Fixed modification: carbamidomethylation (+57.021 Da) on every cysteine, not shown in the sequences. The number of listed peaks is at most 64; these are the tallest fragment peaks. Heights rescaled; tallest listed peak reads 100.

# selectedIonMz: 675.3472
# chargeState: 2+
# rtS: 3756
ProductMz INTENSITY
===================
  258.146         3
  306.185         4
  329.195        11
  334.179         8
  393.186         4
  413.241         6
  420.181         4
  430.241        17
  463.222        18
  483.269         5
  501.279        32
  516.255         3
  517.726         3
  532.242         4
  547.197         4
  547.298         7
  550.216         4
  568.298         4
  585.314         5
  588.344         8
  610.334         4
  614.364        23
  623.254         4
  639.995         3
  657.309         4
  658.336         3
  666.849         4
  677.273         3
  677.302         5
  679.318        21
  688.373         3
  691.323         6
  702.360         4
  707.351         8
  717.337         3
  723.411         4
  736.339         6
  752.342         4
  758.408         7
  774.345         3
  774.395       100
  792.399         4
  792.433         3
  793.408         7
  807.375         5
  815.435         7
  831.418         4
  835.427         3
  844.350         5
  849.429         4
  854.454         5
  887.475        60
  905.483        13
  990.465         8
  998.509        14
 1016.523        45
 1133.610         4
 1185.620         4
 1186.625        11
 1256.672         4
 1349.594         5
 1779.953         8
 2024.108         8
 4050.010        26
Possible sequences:
1. YGLEICIATPGR, confident, 99%
Mods: only the fixed ones
Calculated monoisotopic mass: 1348.6809 Da
Precursor error: -0.8 ppm
Bonds covered: 8 of 11
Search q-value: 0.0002
Neutral mass: 1348.680 Da
Residues the ladder does not order: G2-L3, P10-R12
Peaks accounted for: 306.185 (a(3)) | 329.195 (y(3)) | 334.179 (b(3)) | 413.241 (internal-GLEI) | 430.241 (y(4)) | 463.222 (b(4)) | 483.269 (y(5)-H2O) | 501.279 (y(5)) | 585.314 (y(11)-NH3 2+) | 614.364 (y(6)) | 736.339 (b(6)) | 774.395 (y(7)) | 831.418 (b(7)-H2O) | 849.429 (b(7)) | 887.475 (y(8)) | 998.509 (y(9)-H2O) | 1016.523 (y(9)) | 1186.625 (y(11))

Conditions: Source species: Adineta vaga. Sample details: material: whole animal soluble protein extract. Proteolysis: trypsin. Measured on timsTOF Pro.